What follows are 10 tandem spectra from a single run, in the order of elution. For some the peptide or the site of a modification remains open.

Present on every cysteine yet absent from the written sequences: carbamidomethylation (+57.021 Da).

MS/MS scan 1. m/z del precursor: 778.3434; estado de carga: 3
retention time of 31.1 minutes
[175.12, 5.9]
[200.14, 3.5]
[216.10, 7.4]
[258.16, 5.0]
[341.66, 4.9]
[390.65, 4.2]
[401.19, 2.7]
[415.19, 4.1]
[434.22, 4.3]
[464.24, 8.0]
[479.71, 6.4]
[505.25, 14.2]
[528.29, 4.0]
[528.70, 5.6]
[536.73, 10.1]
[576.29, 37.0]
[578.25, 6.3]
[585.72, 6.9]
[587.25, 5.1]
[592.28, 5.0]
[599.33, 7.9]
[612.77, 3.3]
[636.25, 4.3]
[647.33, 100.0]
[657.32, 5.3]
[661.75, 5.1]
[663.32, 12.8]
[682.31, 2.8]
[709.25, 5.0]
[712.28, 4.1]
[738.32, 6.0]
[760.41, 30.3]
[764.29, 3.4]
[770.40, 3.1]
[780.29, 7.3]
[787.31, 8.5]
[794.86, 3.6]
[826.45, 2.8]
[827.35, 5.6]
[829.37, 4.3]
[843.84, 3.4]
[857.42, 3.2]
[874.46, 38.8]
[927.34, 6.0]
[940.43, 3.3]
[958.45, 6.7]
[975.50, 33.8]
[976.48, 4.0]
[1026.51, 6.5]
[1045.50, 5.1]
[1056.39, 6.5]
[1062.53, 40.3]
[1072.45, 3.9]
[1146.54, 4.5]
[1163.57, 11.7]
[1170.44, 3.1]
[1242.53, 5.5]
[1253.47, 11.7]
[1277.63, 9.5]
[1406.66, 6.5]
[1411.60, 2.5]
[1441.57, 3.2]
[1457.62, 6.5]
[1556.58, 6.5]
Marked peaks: -
Assignment: unidentified

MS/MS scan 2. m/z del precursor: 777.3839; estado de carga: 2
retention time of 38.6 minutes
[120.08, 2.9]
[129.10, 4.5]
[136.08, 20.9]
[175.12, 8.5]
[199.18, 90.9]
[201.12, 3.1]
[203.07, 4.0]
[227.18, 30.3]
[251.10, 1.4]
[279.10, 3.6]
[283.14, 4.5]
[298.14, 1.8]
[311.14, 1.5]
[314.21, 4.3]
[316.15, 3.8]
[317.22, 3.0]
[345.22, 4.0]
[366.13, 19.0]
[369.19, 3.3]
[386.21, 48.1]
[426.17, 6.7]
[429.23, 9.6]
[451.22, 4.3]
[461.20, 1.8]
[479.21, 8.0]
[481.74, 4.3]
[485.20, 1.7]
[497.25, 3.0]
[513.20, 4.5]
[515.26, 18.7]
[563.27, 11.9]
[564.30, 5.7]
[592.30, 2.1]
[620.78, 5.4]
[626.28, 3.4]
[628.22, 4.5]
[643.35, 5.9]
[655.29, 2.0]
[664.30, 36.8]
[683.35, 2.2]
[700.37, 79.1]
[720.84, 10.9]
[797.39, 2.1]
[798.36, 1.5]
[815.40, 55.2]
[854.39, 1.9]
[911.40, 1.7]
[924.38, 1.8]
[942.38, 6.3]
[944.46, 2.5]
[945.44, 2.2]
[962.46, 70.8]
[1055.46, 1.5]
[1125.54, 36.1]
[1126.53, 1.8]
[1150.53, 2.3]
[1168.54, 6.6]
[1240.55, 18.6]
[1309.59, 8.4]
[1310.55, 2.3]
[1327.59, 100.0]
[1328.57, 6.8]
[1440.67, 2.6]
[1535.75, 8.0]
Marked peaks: -
Assignment: no reliable match
Some peaks fit a peptide that may have been co-isolated: LISDYFNGKEPNR, 2+, precursor 776.89. Ions: y1 = 175.12, b2 = 227.18, b3 = 314.21, y3 = 386.21, b4 = 429.23, y4 = 515.26, b5 = 592.30, y5 = 643.35, y6 = 700.37

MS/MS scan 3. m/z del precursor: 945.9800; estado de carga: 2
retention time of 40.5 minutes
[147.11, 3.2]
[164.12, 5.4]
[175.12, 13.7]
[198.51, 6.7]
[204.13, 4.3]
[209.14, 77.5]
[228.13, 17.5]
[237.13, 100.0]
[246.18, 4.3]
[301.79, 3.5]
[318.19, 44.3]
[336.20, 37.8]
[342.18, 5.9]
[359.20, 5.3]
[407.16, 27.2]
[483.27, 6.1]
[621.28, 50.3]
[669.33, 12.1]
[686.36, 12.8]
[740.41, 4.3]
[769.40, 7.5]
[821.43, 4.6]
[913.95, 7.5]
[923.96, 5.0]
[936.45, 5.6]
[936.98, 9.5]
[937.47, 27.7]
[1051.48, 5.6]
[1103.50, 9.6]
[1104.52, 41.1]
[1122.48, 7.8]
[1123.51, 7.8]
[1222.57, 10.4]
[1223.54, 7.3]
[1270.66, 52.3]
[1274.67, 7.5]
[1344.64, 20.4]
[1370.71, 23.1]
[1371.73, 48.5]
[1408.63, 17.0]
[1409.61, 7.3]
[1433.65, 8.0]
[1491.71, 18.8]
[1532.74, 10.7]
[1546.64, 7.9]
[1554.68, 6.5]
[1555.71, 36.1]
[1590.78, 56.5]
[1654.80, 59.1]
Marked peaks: y1 = 175.12, y3 = 359.20, y12 = 1270.66, b4 = 621.28, b10 = 1223.54, b13 = 1532.74, y3-NH3 = 342.18, precursor-NH3^2 = 937.47
Assignment: RYWDQTTTGNPIVPSR, 60%

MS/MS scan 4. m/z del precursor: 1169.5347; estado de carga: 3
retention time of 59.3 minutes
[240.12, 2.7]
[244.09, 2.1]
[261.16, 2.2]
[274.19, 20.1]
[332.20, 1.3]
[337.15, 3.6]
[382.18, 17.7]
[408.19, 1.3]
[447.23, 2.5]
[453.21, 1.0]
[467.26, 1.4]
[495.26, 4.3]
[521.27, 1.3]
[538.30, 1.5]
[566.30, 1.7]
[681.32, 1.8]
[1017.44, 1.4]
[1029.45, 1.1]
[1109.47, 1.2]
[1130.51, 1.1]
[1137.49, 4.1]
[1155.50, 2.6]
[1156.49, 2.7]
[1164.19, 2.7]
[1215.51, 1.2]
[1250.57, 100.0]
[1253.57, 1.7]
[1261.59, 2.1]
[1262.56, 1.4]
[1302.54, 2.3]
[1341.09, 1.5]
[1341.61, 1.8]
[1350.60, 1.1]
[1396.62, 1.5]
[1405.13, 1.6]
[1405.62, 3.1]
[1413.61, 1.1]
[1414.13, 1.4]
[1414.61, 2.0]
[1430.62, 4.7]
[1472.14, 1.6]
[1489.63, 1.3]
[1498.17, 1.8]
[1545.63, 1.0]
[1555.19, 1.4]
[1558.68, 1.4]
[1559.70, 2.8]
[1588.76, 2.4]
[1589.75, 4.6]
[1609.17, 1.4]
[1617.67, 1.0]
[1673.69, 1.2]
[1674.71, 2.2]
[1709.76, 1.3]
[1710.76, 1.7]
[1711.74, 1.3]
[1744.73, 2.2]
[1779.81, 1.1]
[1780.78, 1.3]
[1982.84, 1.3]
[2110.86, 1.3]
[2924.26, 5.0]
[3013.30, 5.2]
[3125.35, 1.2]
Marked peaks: -
Assignment: unidentified

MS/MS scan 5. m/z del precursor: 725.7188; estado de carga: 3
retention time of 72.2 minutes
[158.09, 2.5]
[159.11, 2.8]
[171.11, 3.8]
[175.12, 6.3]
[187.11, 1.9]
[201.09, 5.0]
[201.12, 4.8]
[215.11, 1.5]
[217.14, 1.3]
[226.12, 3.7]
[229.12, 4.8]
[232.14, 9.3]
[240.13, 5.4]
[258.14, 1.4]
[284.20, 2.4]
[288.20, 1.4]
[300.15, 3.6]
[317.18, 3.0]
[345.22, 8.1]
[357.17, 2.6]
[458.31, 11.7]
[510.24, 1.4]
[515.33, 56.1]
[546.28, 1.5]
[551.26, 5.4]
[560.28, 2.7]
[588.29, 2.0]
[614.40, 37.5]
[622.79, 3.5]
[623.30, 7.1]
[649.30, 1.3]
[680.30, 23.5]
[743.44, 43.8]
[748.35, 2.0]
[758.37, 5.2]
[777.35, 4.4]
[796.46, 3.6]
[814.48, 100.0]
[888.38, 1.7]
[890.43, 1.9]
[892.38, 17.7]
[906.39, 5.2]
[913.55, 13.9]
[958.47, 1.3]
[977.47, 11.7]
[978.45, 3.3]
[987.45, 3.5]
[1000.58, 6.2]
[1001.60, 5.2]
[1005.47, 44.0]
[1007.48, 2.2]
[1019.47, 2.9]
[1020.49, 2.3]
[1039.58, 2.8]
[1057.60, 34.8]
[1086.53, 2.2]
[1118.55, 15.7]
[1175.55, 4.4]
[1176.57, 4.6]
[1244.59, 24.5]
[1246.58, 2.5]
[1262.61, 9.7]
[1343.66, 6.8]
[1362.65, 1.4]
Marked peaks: -
Assignment: unassigned

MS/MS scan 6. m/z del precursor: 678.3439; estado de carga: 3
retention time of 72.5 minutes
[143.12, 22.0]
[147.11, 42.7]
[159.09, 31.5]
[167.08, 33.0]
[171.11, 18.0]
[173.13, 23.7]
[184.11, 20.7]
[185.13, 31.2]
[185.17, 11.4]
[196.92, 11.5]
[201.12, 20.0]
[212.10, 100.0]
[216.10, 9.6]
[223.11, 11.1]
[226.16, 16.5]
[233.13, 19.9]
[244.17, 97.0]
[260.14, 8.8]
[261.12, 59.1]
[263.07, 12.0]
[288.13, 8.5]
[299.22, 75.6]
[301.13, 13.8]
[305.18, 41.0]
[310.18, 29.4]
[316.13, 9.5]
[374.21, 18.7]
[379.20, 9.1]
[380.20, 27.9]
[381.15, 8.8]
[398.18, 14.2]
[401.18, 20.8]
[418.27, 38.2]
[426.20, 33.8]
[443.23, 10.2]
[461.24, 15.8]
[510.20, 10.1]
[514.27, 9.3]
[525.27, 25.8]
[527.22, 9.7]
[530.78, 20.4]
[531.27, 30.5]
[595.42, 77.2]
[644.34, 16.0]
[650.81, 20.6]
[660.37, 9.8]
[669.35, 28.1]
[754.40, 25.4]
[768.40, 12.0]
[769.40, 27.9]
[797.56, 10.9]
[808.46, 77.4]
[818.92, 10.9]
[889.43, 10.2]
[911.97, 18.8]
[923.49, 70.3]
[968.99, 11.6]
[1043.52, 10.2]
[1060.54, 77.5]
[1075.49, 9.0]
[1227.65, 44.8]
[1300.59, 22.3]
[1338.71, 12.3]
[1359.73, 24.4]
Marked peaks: -
Assignment: unassigned

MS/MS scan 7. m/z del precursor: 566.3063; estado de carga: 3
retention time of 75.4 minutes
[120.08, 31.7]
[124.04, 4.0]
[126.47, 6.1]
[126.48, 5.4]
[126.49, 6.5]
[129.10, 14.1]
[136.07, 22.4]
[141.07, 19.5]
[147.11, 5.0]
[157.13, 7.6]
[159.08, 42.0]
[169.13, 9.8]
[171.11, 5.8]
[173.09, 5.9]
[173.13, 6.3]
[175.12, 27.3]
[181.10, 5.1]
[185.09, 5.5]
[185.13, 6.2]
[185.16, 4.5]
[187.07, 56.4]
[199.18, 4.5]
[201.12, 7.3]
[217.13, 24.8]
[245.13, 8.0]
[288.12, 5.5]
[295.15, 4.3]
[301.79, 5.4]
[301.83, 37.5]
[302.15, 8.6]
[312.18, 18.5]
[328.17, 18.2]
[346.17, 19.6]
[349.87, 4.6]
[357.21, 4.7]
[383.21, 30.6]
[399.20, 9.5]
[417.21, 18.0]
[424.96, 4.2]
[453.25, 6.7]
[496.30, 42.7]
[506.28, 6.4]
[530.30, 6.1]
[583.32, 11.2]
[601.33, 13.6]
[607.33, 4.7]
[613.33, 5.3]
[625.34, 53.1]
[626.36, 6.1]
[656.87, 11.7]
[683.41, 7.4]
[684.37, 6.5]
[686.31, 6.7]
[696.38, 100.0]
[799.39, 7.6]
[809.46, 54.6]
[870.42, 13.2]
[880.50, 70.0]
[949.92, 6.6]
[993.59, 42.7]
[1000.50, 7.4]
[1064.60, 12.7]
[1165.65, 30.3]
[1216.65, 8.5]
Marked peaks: -
Assignment: no reliable match

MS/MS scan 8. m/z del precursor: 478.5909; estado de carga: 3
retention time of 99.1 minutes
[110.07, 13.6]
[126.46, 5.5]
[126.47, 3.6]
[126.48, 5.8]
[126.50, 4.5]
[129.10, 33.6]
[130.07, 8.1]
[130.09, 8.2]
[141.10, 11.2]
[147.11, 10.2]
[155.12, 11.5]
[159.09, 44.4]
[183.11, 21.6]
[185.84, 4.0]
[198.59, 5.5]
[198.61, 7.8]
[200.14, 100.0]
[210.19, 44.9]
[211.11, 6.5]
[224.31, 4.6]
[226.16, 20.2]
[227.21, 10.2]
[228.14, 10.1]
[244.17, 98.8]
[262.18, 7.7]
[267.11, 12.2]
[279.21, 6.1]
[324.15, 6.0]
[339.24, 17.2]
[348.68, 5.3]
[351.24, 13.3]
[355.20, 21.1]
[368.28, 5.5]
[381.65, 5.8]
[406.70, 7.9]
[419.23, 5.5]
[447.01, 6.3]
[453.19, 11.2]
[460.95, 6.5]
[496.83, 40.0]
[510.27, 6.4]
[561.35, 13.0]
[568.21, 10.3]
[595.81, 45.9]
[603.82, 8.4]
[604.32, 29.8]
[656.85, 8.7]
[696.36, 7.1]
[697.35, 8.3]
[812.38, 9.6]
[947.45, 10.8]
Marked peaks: -
Assignment: no peptide assigned

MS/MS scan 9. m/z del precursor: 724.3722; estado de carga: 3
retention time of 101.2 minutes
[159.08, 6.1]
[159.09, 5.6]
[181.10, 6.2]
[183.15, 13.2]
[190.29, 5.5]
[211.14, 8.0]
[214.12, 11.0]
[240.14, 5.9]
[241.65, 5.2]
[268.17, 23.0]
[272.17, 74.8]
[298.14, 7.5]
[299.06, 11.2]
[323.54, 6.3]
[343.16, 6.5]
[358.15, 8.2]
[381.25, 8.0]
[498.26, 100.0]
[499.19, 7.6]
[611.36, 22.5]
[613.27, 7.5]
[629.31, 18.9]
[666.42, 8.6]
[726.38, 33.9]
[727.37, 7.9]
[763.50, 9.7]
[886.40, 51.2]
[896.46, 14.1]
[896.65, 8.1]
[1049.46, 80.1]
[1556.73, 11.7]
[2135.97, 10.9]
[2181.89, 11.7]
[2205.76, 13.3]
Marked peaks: -
Assignment: unidentified

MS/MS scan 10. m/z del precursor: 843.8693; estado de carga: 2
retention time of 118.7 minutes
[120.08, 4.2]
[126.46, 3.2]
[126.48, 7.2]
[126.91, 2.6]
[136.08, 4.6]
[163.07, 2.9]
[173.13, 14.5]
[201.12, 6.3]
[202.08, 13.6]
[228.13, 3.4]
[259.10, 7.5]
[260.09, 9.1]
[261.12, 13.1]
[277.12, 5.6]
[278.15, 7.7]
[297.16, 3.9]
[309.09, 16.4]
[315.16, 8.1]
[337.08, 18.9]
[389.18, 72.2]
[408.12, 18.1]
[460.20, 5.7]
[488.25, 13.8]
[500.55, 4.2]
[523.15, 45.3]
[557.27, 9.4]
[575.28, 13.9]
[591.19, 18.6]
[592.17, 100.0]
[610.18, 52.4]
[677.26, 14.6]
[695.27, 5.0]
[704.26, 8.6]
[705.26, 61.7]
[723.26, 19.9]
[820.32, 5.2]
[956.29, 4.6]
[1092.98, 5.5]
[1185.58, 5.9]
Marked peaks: -
Assignment: unknown

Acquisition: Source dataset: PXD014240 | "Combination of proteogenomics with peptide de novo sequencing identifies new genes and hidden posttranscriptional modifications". The sample is from Sordaria macrospora. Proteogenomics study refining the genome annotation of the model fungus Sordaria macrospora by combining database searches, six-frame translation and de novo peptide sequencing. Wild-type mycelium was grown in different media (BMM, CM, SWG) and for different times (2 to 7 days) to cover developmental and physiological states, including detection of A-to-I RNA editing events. Recorded for this sample: strain: R19027 (wild type); genotype: wild type; genome: PRJNA391581; material: mycelium; time: 7 days; medium: BMM liquid medium; method: trypsin digestion, pH 8. Peptides were generated by digestion with trypsin.